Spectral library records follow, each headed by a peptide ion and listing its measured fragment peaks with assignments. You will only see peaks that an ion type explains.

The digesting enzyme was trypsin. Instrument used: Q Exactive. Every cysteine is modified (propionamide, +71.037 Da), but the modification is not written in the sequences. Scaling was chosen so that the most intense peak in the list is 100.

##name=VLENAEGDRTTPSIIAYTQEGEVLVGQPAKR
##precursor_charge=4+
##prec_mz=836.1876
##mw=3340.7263
656.383 / 100 = y6
868.532 / 79 = y8
755.453 / 60 = y7
1153.670 / 54 = y11
471.304 / 54 = y4
967.609 / 30 = y9
1282.714 / 29 = y12
1186.557 / 24 = b11
1410.767 / 22 = y13
1511.810 / 19 = y14
599.360 / 15 = y5
1455.733 / 13 = a14
1096.636 / 12 = y10
1483.734 / 12 = b14
298.177 / 12 = int(PSI)
244.092 / 11 = int(EN)
359.155 / 11 = int(TQE)
258.109 / 11 = int(QE)
280.164 / 11 = int(PSI-H2O)
342.202 / 10 = b3
315.126 / 10 = int(ENA)
1370.658 / 10 = b13
230.113 / 9 = int(TQ)
235.107 / 8 = int(AY)
1169.546 / 8 = b11-NH3
297.191 / 8 = int(PAK)
243.133 / 8 = int(LE)
411.262 / 6 = int(PSII)
454.280 / 6 = y4-NH3
318.144 / 6 = int(AYT-H2O)
336.153 / 6 = int(AYT)
527.282 / 6 = b5
357.175 / 6 = int(LEN)
303.212 / 5 = y2
265.116 / 5 = int(YT)
685.829 / 5 = b13 2+
Assignment confidence: almost certain, 99%